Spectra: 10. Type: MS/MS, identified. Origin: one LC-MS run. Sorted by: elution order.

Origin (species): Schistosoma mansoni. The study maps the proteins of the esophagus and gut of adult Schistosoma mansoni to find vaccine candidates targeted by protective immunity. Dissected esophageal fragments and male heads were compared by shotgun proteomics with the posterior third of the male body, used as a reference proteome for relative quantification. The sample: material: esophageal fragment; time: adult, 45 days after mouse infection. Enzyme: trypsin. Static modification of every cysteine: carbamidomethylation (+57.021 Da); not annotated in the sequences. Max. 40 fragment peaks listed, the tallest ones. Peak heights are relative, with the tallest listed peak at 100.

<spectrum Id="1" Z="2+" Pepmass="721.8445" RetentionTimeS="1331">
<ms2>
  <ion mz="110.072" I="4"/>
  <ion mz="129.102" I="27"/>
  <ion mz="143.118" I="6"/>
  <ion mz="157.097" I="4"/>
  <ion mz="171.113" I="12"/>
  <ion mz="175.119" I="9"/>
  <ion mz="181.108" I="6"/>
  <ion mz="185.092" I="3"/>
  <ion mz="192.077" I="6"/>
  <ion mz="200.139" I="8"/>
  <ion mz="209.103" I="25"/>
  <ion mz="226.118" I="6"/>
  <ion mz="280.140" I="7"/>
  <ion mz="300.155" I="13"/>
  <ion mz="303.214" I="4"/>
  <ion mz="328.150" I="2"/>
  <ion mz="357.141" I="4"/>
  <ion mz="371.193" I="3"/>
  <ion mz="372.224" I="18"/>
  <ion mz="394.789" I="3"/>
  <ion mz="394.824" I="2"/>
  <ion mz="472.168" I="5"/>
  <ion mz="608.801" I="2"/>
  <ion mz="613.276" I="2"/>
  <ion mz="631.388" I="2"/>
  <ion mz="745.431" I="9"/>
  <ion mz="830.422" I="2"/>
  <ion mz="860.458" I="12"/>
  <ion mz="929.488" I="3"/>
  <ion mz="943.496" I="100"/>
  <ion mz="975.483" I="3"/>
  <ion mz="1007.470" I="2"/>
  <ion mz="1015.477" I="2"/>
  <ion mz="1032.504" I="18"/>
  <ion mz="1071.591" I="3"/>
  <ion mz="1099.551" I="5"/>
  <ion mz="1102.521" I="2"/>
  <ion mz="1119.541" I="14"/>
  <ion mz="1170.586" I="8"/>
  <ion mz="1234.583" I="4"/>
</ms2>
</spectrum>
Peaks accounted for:
* 372.224 = y3+ +PQK
* 830.422 = y7+
* 929.488 = y8+ +V
* 1234.583 = y11+ +ASM[Oxidation]
* 209.103 = b2+ +AH
* 280.140 = b3+ +A
* 613.276 = b6+ +SM[Oxidation]V
* 129.102 = y1-H2O+
* 1099.551 = y10-CH4SO+
* 1170.586 = y11-CH4SO+
* 1007.470 = b10-CH4SO+
* 181.108 = a2+
* 110.072 = imm H
Putative IDs: {"AHASM[Oxidation]VGCQLPQK": "90%"}
Precursor mass error: -4.3 ppm

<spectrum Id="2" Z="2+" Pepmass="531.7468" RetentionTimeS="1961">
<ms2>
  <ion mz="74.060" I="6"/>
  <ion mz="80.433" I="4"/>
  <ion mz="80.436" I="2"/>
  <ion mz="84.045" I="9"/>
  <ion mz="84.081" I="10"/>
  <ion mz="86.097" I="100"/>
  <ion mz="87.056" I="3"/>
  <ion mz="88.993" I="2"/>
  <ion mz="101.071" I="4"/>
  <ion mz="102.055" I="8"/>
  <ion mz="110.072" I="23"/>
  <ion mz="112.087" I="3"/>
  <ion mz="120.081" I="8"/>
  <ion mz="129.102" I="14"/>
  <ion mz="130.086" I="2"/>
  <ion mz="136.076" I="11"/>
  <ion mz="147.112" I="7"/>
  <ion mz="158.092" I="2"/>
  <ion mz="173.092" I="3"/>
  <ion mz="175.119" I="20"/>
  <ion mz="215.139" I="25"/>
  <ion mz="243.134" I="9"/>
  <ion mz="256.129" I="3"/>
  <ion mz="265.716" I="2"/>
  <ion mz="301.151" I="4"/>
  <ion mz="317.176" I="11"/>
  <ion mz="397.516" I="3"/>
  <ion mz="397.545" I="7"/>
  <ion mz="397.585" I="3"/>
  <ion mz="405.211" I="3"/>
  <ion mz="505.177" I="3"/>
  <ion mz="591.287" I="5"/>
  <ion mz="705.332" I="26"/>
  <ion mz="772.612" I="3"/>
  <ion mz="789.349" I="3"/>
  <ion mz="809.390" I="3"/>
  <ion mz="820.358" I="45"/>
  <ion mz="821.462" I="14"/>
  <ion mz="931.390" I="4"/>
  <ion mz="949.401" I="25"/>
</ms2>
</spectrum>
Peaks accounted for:
* 175.119 = y1+ +R
* 405.211 = y3+ +TE
* 591.287 = y4+ +W
* 705.332 = y5+ +N
* 820.358 = y6+ +D
* 949.401 = y7+ +E
* 243.134 = b2+ +IE
* 158.092 = y1-NH3+
* 931.390 = y7-H2O+
* 215.139 = a2+
* 74.060 = imm T
* 84.045 = imm E-H2O
* 86.097 = imm L/I
* 87.056 = imm N
* 102.055 = imm E
* 112.087 = imm R-NH3
Putative IDs: {"IEDNWTER": "99%"}
Precursor mass error: +1.2 ppm

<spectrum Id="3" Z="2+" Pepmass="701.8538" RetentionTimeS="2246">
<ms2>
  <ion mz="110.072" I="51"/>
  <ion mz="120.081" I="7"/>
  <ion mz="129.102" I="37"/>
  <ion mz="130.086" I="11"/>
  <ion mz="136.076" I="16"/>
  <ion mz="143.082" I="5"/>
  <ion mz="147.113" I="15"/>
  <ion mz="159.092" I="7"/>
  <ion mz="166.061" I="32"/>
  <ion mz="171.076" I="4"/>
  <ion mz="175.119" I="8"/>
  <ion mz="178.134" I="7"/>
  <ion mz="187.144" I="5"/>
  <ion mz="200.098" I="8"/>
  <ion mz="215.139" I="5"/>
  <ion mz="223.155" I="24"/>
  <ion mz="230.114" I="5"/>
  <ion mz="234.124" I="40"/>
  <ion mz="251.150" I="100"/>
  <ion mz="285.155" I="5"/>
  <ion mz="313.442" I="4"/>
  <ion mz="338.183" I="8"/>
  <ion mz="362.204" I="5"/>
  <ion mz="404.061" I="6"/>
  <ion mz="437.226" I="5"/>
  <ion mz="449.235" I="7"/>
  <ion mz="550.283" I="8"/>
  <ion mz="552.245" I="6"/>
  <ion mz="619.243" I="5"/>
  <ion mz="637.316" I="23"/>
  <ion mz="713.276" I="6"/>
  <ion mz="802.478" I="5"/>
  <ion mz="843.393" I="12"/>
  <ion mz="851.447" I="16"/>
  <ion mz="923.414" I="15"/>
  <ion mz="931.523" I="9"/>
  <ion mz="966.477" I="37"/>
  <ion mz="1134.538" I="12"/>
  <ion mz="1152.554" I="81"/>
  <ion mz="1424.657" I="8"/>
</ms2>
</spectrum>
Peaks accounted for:
* 147.113 = y1+ +K
* 362.204 = y3+ +NT
* 449.235 = y4+ +S
* 550.283 = y5+ +T
* 637.316 = y6+ +S
* 851.447 = y8+ +TL
* 966.477 = y9+ +D
* 1152.554 = y10+ +W
* 251.150 = b2+ +LH
* 437.226 = b3+ +W
* 129.102 = y1-H2O+
* 130.086 = y1-NH3+
* 1134.538 = y10-H2O+
* 223.155 = a2+
* 187.144 = TL-CO internal
* 215.139 = TL internal
* 110.072 = imm H
* 159.092 = imm W
Putative IDs: {"LHWDTLSTSNTK": "99%"}
Precursor mass error: +3.0 ppm; Protein match: Mannose-6-phosphate isomerase (A0A3Q0KIY2); Organism: Schistosoma mansoni

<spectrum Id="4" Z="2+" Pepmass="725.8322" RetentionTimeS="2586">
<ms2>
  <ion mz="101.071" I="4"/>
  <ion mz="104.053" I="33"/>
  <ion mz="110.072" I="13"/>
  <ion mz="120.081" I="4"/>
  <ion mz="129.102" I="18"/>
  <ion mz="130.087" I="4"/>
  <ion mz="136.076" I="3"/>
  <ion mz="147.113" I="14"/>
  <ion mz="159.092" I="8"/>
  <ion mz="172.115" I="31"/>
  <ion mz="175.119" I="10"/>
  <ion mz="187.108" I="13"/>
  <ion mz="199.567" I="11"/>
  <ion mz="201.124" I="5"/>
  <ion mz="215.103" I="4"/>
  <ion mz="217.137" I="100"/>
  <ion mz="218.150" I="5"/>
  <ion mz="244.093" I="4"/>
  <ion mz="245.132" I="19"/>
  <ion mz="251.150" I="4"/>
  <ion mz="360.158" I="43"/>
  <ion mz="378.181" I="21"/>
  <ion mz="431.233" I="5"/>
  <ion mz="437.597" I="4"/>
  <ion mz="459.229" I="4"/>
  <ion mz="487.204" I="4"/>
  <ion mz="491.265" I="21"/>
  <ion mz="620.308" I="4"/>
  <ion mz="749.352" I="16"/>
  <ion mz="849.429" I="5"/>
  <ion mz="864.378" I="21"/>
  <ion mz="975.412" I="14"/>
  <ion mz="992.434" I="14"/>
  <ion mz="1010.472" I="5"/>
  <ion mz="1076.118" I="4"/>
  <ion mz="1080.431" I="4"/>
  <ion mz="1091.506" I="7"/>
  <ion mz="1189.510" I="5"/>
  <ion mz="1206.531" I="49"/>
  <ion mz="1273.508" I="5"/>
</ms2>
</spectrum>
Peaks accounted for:
* 147.113 = y1+ +K
* 218.150 = y2+ +A
* 378.181 = y3+ +C
* 491.265 = y4+ +L
* 620.308 = y5+ +E
* 749.352 = y6+ +E
* 864.378 = y7+ +D
* 992.434 = y8+ +Q
* 1091.506 = y9+ +V
* 1206.531 = y10+ +D
* 245.132 = b2+ +MI
* 360.158 = b3+ +D
* 459.229 = b4+ +V
* 129.102 = y1-H2O+
* 130.087 = y1-NH3+
* 201.124 = y2-NH3+
* 975.412 = y8-NH3+
* 1189.510 = y10-NH3+
* 217.137 = a2+
* 431.233 = a4+
* 187.108 = DV-CO internal
* 215.103 = DV internal
* 244.093 = QD internal
* 487.204 = DEEL internal
* 101.071 = imm Q
* 104.053 = imm M
Putative IDs: {"MIDVQDEELCAK": "99%"}
Precursor mass error: +1.3 ppm

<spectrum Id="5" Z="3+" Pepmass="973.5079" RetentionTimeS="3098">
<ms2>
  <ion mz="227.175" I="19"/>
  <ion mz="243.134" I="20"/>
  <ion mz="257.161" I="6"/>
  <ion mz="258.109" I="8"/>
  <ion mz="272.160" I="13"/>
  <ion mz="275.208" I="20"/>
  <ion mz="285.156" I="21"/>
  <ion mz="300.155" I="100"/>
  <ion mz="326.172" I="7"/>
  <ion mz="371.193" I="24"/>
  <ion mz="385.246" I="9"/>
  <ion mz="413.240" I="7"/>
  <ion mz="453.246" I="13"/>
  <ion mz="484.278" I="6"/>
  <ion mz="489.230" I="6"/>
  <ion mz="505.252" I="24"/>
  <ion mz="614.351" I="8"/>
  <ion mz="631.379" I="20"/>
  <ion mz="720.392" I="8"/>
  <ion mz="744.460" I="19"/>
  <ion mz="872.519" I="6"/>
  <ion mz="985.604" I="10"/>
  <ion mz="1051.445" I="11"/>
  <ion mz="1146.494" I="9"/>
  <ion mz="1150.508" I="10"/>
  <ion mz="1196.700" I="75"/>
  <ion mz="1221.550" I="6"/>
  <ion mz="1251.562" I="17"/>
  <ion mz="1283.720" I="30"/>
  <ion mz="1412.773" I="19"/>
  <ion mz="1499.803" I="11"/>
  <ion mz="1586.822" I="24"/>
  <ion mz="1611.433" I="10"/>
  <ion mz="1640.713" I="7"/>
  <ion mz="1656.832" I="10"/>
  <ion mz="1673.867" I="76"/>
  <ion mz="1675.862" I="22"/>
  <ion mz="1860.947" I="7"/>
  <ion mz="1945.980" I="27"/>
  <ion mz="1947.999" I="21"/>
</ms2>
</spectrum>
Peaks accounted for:
* 275.208 = y2+ +KK
* 631.379 = y5+ +QLD
* 744.460 = y6+ +I
* 872.519 = y7+ +Q
* 985.604 = y8+ +L
* 1196.700 = y10+ +PN
* 1283.720 = y11+ +S
* 1412.773 = y12+ +E
* 1499.803 = y13+ +S
* 1673.867 = y15+ +SS
* 300.155 = b3+ +GEL
* 413.240 = b4+ +L
* 484.278 = b5+ +A
* 614.351 = y5-NH3+
* 1656.832 = y15-NH3+
* 272.160 = a3+
* 385.246 = a4+
* 227.175 = LL internal
* 243.134 = EL internal
* 453.246 = PNLQ internal
Putative IDs: {"GELLASTSNVSSVSSSESPNLQIQLDKK": "99%"}
Precursor mass error: +4.7 ppm; Protein match: Geranylgeranyl transferase type-2 subunit alpha (G4VDB2); Organism: Schistosoma mansoni

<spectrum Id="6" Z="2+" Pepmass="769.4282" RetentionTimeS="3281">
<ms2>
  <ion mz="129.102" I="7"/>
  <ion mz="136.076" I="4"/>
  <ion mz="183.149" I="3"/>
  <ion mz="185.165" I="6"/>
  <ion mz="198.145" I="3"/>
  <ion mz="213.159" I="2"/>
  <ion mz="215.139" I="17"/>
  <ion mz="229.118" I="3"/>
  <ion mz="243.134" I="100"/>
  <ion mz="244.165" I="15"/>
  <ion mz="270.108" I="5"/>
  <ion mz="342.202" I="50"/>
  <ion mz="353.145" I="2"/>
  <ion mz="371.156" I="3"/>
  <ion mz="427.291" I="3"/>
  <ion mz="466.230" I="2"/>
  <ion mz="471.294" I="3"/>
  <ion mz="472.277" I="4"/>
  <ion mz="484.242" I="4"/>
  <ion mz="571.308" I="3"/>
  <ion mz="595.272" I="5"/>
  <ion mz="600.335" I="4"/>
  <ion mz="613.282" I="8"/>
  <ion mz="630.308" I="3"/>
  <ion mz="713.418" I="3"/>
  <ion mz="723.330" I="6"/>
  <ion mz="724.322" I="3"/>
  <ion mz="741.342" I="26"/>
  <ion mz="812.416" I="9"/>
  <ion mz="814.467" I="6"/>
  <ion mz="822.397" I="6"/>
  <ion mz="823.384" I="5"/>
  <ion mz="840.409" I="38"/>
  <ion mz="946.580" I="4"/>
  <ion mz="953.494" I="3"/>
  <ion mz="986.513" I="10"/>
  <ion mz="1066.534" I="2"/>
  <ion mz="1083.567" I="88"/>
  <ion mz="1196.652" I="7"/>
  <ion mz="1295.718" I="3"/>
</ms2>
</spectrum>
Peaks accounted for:
* 244.165 = y2+ +PK
* 471.294 = y4+ +QV
* 600.335 = y5+ +E
* 713.418 = y6+ +L
* 814.467 = y7+ +T
* 986.513 = y9+ +GD
* 1083.567 = y10+ +P
* 1196.652 = y11+ +L
* 1295.718 = y12+ +V
* 243.134 = b2+ +LE
* 342.202 = b3+ +V
* 129.102 = y1-H2O+
* 1066.534 = y10-NH3+
* 215.139 = a2+
* 185.165 = VL-CO internal
* 213.159 = VL internal
* 229.118 = EV internal
* 270.108 = PGD internal
* 371.156 = PGDT internal
* 484.242 = PGDTL internal
* 613.282 = PGDTLE internal
Putative IDs: {"LEVLPGDTLEQVPK": "99%"}
Precursor mass error: +1.2 ppm

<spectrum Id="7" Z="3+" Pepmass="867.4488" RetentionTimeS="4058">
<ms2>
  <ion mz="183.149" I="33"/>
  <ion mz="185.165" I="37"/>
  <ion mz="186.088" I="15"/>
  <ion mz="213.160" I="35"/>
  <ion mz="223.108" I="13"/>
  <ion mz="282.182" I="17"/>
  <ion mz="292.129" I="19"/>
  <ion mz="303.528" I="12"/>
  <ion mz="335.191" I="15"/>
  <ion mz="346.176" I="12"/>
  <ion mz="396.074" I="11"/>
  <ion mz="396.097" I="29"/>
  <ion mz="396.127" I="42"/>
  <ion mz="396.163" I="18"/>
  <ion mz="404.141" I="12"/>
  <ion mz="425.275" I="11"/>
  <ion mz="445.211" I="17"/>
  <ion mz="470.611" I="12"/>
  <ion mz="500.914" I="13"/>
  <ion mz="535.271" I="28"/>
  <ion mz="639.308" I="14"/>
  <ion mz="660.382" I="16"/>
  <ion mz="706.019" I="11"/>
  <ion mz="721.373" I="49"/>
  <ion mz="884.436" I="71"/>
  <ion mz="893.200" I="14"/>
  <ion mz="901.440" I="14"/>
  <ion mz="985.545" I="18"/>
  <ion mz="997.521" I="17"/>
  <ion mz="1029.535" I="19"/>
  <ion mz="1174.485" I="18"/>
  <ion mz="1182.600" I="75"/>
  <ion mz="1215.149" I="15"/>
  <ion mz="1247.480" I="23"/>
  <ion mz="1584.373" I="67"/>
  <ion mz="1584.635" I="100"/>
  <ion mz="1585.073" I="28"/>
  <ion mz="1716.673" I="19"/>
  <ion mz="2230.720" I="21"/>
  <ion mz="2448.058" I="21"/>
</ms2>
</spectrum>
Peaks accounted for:
* 335.191 = y3+ +TSK
* 535.271 = y5+ +AE
* 721.373 = y7+ +SV
* 884.436 = y8+ +Y
* 997.521 = y9+ +L
* 1182.600 = y11+ +GQ
* 213.160 = b2+ +VI
* 185.165 = a2+
* 445.211 = PM[Oxidation]TV internal
Putative IDs: {"VILPM[Oxidation]TVEEYQVGQLYSVAETSK": "90%"}
Precursor mass error: +5.9 ppm; Protein match: Phosphatidylinositol transfer protein (A0A5K4FAB3); Organism: Schistosoma mansoni

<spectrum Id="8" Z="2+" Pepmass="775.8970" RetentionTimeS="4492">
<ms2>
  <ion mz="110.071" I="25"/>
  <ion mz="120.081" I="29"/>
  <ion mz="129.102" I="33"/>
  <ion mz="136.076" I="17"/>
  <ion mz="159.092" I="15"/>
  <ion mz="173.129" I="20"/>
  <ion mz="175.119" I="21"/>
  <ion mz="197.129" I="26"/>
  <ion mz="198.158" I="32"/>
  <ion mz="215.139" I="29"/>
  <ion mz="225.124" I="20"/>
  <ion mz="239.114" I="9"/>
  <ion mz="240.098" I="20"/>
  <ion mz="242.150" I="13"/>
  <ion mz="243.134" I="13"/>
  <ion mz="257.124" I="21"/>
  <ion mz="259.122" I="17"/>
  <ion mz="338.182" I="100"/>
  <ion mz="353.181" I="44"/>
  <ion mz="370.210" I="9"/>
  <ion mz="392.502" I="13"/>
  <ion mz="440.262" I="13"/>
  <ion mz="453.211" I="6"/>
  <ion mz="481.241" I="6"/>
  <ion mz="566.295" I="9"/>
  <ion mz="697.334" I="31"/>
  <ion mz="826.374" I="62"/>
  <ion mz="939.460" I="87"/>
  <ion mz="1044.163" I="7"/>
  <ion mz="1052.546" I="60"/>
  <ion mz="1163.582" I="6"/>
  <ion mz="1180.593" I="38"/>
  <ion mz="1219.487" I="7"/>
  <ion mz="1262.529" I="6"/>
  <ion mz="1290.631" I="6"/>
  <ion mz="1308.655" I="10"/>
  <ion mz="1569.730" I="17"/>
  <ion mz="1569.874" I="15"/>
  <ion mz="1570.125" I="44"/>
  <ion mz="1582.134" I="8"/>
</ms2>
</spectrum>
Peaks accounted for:
* 175.119 = y1+ +R
* 338.182 = y2+ +Y
* 453.211 = y3+ +D
* 566.295 = y4+ +L
* 697.334 = y5+ +M
* 826.374 = y6+ +E
* 939.460 = y7+ +I
* 1052.546 = y8+ +L
* 1180.593 = y9+ +Q
* 1308.655 = y10+ +Q
* 243.134 = b2+ +EI
* 1163.582 = y9-NH3+
* 225.124 = b2-H2O+
* 353.181 = b3-H2O+
* 481.241 = b4-H2O+
* 215.139 = a2+
* 242.150 = IQ internal
* 257.124 = QQ internal
* 370.210 = IQQ internal
* 136.076 = imm Y
Putative IDs: {"EIQQLIEMLDYR": "99%"}
Precursor mass error: -1.0 ppm; Protein match: Bcl2-associated athanogene, putative (G4LUU3); Organism: Schistosoma mansoni

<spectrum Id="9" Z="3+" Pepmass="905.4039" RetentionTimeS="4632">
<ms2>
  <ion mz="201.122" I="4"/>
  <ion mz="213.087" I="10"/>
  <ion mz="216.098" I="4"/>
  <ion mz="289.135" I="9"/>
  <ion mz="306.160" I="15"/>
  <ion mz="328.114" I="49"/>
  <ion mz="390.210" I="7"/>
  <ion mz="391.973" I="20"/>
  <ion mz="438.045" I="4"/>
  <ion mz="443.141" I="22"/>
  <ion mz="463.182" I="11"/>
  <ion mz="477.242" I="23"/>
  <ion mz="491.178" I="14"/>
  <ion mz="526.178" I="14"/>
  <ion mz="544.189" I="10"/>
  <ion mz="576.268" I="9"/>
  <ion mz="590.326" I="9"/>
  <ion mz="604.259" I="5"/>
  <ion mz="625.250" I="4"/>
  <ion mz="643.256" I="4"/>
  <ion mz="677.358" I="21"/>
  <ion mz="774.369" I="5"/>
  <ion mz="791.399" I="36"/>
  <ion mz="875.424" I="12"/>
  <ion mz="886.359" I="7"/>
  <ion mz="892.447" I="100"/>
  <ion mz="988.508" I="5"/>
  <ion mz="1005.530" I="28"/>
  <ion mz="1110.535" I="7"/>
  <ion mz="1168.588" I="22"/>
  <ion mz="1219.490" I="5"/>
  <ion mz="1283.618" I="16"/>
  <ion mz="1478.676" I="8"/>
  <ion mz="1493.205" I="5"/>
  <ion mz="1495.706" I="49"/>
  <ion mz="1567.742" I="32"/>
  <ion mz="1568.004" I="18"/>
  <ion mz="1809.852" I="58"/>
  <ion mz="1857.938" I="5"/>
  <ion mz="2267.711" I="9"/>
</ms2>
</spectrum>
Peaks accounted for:
* 390.210 = y3+ +SQR
* 477.242 = y4+ +S
* 590.326 = y5+ +L
* 677.358 = y6+ +S
* 791.399 = y7+ +N
* 892.447 = y8+ +T
* 1005.530 = y9+ +L
* 1168.588 = y10+ +Y
* 1283.618 = y11+ +D
* 1495.706 = y13+ +PD
* 1219.490 = b10+
* 774.369 = y7-NH3+
* 875.424 = y8-NH3+
* 988.508 = y9-NH3+
* 1478.676 = y13-NH3+
* 643.256 = b5-H2O+
* 306.160 = a2+
* 201.122 = TV internal
* 213.087 = PD internal
* 216.098 = TN internal
* 328.114 = PDD internal
* 443.141 = PDDD internal
* 491.178 = PDDY internal
* 544.189 = PDDDT internal
* 604.259 = PDDYL internal
Putative IDs: {"WFPDDDTVGWPDDYLTNSLSSQR": "90%"}
Precursor mass error: -1.2 ppm; Protein match: Glycogen debranching enzyme (A0A3Q0KC14); Organism: Schistosoma mansoni

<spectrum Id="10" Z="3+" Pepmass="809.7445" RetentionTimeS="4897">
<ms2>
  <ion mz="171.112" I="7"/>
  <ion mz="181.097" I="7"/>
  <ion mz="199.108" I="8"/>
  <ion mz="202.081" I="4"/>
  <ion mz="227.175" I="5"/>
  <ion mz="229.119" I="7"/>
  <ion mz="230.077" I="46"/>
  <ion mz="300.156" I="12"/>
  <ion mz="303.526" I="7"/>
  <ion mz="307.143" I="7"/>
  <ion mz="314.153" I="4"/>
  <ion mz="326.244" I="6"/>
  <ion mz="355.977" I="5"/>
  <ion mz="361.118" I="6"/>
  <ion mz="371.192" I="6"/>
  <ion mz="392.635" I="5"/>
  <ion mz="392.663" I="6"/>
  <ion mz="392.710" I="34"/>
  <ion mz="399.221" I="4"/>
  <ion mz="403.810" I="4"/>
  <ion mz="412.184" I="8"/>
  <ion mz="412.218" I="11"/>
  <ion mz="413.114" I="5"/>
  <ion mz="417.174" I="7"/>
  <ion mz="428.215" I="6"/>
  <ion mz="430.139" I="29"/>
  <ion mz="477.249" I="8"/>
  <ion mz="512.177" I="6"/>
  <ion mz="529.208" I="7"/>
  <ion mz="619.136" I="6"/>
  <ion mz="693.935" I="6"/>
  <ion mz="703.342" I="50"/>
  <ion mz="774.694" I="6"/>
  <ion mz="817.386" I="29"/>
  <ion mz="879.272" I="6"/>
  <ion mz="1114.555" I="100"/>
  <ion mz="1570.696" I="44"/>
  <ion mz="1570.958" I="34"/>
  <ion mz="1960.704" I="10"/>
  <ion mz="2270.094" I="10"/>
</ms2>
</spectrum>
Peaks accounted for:
* 307.143 = y2+ +CK
* 477.249 = y4+ +AV
* 703.342 = y6+ +PE
* 817.386 = y7+ +N
* 1114.555 = y10+ +PTV
* 230.077 = b2+ +DN
* 361.118 = b3+ +M
* 430.139 = b4-H2O+
* 529.208 = b5-H2O+
* 202.081 = a2+
* 171.112 = VA internal
* 181.097 = PT-H2O internal
* 199.108 = PT internal
* 227.175 = LL internal
* 229.119 = LD internal
* 300.156 = ALD internal
* 326.244 = VLL internal
* 371.192 = ALDA internal
* 399.221 = VALD internal
* 412.184 = NPEA internal
* 412.218 = PTVN internal
Putative IDs: {"DNMSVLLVALDAAPTVNPEAVCK": "90%"}
Precursor mass error: -2.8 ppm